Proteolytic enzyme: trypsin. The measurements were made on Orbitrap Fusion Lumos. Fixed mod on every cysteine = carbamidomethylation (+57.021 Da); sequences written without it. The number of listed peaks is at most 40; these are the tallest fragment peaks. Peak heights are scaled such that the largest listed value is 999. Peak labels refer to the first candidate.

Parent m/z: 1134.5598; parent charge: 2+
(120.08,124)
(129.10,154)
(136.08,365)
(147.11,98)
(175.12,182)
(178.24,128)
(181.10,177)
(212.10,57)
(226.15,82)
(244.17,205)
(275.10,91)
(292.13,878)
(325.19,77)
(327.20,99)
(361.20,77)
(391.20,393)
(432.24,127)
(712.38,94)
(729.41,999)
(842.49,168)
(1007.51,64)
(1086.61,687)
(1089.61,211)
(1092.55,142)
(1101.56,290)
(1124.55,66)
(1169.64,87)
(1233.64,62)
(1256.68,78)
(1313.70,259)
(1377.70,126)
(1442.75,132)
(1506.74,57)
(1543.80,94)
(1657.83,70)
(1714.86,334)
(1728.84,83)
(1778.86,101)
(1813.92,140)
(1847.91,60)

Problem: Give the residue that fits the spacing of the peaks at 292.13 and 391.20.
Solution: The step is 99.07; valine (V) has residue mass 99.07 and matches it.

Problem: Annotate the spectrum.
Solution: 120.08 = Imm-F; 136.08 = Imm-Y; 175.12 = y1+; 275.10 = b2-NH3+; 292.13 = b2+; 327.20 = int QVV; 361.20 = y2+; 391.20 = b3+; 432.24 = y3+; 712.38 = y6-NH3+; 729.41 = y6+; 842.49 = y7+; 1086.61 = y9+; 1169.64 = y10-CH4SO+; 1233.64 = y10+; 1256.68 = y11-CH4SO+; 1313.70 = y12-CH4SO+; 1377.70 = y12+; 1442.75 = y13-CH4SO+; 1506.74 = y13+; 1543.80 = y14-CH4SO+; 1657.83 = y15-CH4SO+; 1714.86 = y16-CH4SO+; 1778.86 = y16+; 1813.92 = y17-CH4SO+

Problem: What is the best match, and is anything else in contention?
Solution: YQVVGNTEGSM[Oxidation]PFLPSLAWR
Chance of being right: 99%

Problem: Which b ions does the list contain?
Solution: b2 and b3.

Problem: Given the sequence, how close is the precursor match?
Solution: The mass error is +0.2 ppm, as the calculated m/z is 1134.5595.

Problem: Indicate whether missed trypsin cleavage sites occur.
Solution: Zero missed sites.